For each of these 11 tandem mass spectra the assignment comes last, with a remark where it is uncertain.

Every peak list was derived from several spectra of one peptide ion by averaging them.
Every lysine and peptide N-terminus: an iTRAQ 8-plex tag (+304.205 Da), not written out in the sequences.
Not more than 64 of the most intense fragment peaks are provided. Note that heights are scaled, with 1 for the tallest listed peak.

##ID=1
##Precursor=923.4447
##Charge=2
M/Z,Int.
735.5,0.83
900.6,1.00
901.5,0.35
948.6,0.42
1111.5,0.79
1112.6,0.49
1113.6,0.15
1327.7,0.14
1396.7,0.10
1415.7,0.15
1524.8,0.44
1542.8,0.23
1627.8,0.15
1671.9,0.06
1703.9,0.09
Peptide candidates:
- QSTNPDFYNWNR, 60%
Peak labels:
735.5 → b4
1111.5 → y8
1112.6 → y8 isotope
1396.7 → y11-NH3
1671.9 → b11

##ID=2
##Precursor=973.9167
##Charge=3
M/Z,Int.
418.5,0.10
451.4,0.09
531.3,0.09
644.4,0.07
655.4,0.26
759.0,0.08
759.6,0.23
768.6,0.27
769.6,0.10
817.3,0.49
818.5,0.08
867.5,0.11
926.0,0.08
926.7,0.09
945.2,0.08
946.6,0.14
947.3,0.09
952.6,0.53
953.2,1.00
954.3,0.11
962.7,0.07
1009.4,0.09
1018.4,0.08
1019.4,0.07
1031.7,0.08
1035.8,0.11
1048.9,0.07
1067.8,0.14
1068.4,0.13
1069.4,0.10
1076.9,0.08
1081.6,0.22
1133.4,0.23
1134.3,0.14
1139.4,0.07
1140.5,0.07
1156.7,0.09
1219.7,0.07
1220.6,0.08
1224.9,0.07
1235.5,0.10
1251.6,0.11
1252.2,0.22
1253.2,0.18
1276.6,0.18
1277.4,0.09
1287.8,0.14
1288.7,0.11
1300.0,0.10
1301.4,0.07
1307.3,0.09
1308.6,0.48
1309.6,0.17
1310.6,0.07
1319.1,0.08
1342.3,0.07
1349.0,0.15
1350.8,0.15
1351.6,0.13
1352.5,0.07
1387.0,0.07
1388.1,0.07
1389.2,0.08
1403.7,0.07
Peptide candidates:
- ILIDVNKIDM[+15.9949]ATTVLGFK, 99%
Organism: Arabidopsis thaliana
Peak labels:
418.5 → b1
451.4 → y1
531.3 → b2
655.4 → y3
759.6 → b4 or b8^2
768.6 → y4
769.6 → y4 isotope
817.3 → b9^2
867.5 → y5
926.0 → b11^2
1018.4 → b13-H2O^2
1031.7 → y13^2
1067.8 → b14-H2O^2
1076.9 → b14^2
1081.6 → y14^2
1133.4 → b15^2
1235.5 → b17^2
1251.6 → y17^2
1287.8 → y9
1288.7 → y9 isotope
1387.0 → b7-H2O
1388.1 → b7-H2O isotope

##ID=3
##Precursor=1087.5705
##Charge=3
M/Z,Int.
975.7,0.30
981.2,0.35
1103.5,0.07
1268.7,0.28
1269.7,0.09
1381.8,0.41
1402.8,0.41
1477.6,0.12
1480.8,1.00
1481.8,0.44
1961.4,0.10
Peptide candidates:
- AIDLMYDAALVSSGFTPDNPAELGGK, 60%
Peak labels:
975.7 → y7
1268.7 → b9
1269.7 → b9 isotope
1381.8 → b10
1402.8 → y11
1480.8 → b11
1481.8 → b11 isotope

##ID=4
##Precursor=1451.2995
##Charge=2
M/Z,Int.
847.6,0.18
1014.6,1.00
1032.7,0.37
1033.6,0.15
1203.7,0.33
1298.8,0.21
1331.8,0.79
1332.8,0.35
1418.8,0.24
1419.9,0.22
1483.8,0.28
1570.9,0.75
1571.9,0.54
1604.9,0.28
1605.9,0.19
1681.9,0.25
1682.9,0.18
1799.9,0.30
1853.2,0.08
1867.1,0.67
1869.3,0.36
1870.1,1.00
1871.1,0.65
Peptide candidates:
- IISDISVAVESGEFDTEGLLAK, 60%
Peak labels:
1014.6 → b7-H2O
1032.7 → b7
1033.6 → b7 isotope
1331.8 → b10
1332.8 → b10 isotope
1418.8 → b11
1419.9 → b11 isotope
1483.8 → y11
1570.9 → y12
1571.9 → y12 isotope
1604.9 → b13
1605.9 → b13 isotope
1681.9 → y13-H2O
1853.2 → y15-NH3
1867.1 → b15
1870.1 → y15
1871.1 → y15 isotope

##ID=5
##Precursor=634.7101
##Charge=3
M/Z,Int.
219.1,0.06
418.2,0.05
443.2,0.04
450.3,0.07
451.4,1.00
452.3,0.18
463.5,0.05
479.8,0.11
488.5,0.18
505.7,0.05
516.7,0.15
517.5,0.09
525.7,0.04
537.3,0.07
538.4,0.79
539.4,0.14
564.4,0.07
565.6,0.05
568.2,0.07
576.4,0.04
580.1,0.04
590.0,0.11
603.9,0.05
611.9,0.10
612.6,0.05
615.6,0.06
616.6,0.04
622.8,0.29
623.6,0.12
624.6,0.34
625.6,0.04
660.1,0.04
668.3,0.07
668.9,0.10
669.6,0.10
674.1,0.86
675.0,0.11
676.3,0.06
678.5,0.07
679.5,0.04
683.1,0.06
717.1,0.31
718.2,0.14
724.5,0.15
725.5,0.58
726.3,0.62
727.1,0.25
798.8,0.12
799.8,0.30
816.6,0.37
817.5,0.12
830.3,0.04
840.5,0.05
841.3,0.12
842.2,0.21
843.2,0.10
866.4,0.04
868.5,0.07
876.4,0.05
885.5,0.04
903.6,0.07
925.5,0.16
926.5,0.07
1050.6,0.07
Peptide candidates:
- DLALVSFQSVSK, 99%
Organism: Arabidopsis thaliana
Peak labels:
451.4 → y1
538.4 → y2
539.4 → y2 isotope
576.4 → a3
590.0 → b8^2
624.6 → b9-H2O^2
674.1 → b10-H2O^2
683.1 → b10^2
724.5 → y4
726.3 → b11^2
816.6 → b5
817.5 → b5 isotope
903.6 → b6
1050.6 → b7

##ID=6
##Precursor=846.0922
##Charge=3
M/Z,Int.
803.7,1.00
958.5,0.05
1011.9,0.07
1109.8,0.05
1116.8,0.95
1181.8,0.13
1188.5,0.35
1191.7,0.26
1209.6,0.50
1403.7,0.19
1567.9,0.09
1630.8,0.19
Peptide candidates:
- LPELNVYGHDYPTEDGSAVR, 90%
Organism: Arabidopsis thaliana
Peak labels:
803.7 → b11^2
1011.9 → y18^2
1181.8 → b19^2
1191.7 → y11-H2O
1209.6 → y11
1403.7 → y13

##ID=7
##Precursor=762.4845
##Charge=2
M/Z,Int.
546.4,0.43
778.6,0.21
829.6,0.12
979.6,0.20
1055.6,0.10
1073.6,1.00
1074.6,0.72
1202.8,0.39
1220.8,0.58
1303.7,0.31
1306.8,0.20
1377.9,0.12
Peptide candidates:
- QIAETLIK, 90%
Organism: Arabidopsis thaliana
Peak labels:
778.6 → y4
829.6 → b5-H2O
1055.6 → b7-H2O
1073.6 → b7
1074.6 → b7 isotope

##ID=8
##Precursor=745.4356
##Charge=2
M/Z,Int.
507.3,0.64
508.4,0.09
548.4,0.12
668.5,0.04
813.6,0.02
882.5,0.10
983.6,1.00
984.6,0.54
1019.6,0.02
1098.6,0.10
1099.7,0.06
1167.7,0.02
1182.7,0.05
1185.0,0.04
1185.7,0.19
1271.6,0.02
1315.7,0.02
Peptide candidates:
- SN[+0.9840]GIQNVLALR, 90%
Peak labels:
507.3 → b2
508.4 → b2 isotope
668.5 → y6-NH3
813.6 → y7
983.6 → y9
984.6 → y9 isotope
1098.6 → y10
1099.7 → y10 isotope
1185.7 → b9-NH3
1315.7 → b10

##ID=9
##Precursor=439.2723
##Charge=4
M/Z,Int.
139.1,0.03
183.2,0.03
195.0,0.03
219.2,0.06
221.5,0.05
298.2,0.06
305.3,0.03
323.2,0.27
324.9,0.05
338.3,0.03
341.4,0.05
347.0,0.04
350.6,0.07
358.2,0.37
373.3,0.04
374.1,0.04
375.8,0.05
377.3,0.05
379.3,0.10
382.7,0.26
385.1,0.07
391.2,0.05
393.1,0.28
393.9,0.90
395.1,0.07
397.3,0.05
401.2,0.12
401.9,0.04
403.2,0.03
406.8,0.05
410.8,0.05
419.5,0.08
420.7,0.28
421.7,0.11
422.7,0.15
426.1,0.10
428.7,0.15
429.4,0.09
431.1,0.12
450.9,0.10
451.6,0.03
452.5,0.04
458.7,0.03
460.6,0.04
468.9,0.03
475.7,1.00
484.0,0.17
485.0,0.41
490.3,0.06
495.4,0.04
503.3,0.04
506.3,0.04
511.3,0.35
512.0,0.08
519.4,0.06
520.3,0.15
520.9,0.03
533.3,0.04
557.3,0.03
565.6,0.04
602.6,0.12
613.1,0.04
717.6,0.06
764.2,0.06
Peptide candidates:
- LALLAGFDPTK, 95%
Organism: Arabidopsis thaliana
Peak labels:
358.2 → b4^2
382.7 → y4^2
393.9 → b5^2
422.7 → b6^2
475.7 → y6-H2O^2
485.0 → y6^2
511.3 → y7-H2O^2
520.3 → y7^2

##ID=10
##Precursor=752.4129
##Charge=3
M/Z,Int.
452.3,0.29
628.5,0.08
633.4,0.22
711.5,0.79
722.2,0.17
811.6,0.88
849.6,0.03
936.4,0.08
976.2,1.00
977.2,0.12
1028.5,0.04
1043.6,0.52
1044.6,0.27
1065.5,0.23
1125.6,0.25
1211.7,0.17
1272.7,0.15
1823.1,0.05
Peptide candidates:
- FTYGYEMPVDILAK, 60%
Peak labels:
452.3 → b1
936.4 → b5
1065.5 → b6

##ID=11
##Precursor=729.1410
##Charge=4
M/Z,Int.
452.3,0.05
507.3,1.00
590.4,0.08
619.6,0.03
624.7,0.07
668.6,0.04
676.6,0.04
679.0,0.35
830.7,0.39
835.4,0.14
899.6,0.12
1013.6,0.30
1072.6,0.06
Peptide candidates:
- ATLMNIADNPTNVQLPGMYNK, 60%
Peak labels:
507.3 → y6^2
590.4 → b3
830.7 → b13^2
835.4 → b5
899.6 → y5-NH3
1013.6 → y6

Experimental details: The biological source of the sample is Arabidopsis thaliana. Acquired with CID fragmentation. Low-resolution MS/MS; allow 0.5 m/z on fragment masses.